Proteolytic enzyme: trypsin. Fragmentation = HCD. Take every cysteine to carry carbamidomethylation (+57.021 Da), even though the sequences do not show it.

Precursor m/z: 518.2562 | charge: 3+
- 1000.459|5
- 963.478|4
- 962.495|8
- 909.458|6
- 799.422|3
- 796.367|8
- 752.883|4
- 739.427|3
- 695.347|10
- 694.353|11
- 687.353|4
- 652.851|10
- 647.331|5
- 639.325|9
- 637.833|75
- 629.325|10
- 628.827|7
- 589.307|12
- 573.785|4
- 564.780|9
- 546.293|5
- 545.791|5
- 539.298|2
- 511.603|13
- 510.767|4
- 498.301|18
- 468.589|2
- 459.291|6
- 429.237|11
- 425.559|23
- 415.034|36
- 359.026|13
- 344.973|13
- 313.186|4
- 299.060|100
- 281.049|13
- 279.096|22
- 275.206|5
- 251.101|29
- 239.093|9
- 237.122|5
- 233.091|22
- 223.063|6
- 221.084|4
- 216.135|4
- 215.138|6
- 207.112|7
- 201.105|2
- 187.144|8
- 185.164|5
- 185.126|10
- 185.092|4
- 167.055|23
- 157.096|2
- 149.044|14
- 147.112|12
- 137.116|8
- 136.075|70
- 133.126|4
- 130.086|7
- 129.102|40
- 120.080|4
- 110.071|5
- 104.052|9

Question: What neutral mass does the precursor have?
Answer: M = (m/z − 1.00728) × 3 = 1551.747 Da.

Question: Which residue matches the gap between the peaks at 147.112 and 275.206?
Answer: Taking the difference yields 128.094, in agreement with lysine (K), residue mass 128.095.

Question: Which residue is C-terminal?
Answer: That is lysine (K).

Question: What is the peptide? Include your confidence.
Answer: YDPSKYCHNLKK
How sure: firm, 99%

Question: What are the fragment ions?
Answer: 147.112 is y1; 275.206 is y2; 799.422 is y6; 545.791 is y8 2+; 589.307 is y9 2+; 637.833 is y10 2+; 425.559 is y10 3+; 695.347 is y11 2+; 279.096 is b2; 129.102 is y1-H2O; 130.086 is y1-NH3; 628.827 is y10-H2O 2+; 629.325 is y10-NH3 2+; 251.101 is a2; 313.186 is internal PSK; 110.071 is immonium H; 136.075 is immonium Y; 546.293 is y8 2+ 13C